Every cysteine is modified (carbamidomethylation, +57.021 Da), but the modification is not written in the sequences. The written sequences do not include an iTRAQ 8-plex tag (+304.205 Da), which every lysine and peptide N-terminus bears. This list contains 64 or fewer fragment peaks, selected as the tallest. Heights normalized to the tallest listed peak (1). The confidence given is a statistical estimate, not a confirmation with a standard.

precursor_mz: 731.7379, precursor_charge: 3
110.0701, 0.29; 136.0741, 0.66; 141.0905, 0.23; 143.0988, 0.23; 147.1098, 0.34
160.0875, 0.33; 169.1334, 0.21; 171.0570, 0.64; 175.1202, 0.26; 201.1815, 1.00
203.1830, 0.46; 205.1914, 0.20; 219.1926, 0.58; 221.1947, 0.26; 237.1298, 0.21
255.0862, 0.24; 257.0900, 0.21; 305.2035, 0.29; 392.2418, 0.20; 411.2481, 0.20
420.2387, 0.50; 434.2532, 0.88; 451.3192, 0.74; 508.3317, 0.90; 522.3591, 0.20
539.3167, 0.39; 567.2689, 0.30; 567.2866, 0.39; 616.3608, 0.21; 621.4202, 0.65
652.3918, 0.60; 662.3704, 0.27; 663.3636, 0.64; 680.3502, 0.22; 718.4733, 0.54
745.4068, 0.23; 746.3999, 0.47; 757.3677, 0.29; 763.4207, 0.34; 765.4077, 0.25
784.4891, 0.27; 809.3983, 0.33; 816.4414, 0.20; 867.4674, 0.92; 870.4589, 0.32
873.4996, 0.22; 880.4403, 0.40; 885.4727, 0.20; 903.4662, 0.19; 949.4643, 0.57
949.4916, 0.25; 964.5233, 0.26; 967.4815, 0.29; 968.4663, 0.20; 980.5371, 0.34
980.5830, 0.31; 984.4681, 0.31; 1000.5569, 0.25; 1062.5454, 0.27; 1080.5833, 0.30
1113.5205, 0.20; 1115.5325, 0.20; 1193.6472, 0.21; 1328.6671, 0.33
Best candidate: DM[+15.9949]LEASILDTYLGK
ID confidence: very strong
Formula: C83[13C]14H161N21[15N]2O31S; Backbone bonds with an ion: 11 of 13; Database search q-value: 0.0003; Precursor neutral mass: 2192.192 Da
Fragment assignments:
110.0701, 0.29 = ?; 136.0741, 0.66 = immonium Y; 141.0905, 0.23 = ?; 143.0988, 0.23 = ?; 147.1098, 0.34 = ?
160.0875, 0.33 = ?; 169.1334, 0.21 = ?; 171.0570, 0.64 = ?; 175.1202, 0.26 = ?; 201.1815, 1.00 = ?
203.1830, 0.46 = ?; 205.1914, 0.20 = ?; 219.1926, 0.58 = ?; 221.1947, 0.26 = ?; 237.1298, 0.21 = ?
255.0862, 0.24 = ?; 257.0900, 0.21 = ?; 305.2035, 0.29 = ?; 392.2418, 0.20 = a1; 411.2481, 0.20 = ?
420.2387, 0.50 = b1; 434.2532, 0.88 = ?; 451.3192, 0.74 = y1; 508.3317, 0.90 = y2; 522.3591, 0.20 = ?
539.3167, 0.39 = ?; 567.2689, 0.30 = b2; 567.2866, 0.39 = ?; 616.3608, 0.21 = b3-CH4SO; 621.4202, 0.65 = y3
652.3918, 0.60 = ?; 662.3704, 0.27 = ?; 663.3636, 0.64 = ?; 680.3502, 0.22 = b3; 718.4733, 0.54 = ?
745.4068, 0.23 = ?; 746.3999, 0.47 = ?; 757.3677, 0.29 = ?; 763.4207, 0.34 = ?; 765.4077, 0.25 = ?
784.4891, 0.27 = y4; 809.3983, 0.33 = b4; 816.4414, 0.20 = b5-CH4SO; 867.4674, 0.92 = ?; 870.4589, 0.32 = ?
873.4996, 0.22 = ?; 880.4403, 0.40 = b5; 885.4727, 0.20 = ?; 903.4662, 0.19 = b6-CH4SO; 949.4643, 0.57 = b6-H2O
949.4916, 0.25 = ?; 964.5233, 0.26 = ?; 967.4815, 0.29 = b6; 968.4663, 0.20 = ?; 980.5371, 0.34 = ?
980.5830, 0.31 = ?; 984.4681, 0.31 = ?; 1000.5569, 0.25 = y6; 1062.5454, 0.27 = b7-H2O; 1080.5833, 0.30 = ?
1113.5205, 0.20 = ?; 1115.5325, 0.20 = ?; 1193.6472, 0.21 = b8; 1328.6671, 0.33 = ?

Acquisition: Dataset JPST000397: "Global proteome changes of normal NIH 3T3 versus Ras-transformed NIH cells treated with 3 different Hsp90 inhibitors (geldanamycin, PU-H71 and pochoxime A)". Source organism: Mus musculus. Recorded for this sample: material: cultured fibroblast cells; time: 24 h treatment; medium: DMEM with 10% fetal bovine serum; mixed in run: normal NIH-3T3 and Ras-transformed NIH-3T3 cells treated with vehicle (DMSO), geldanamycin, PU-H71 or pochoxime A. Cleavage enzyme: trypsin. Instrument: TripleTOF 5600.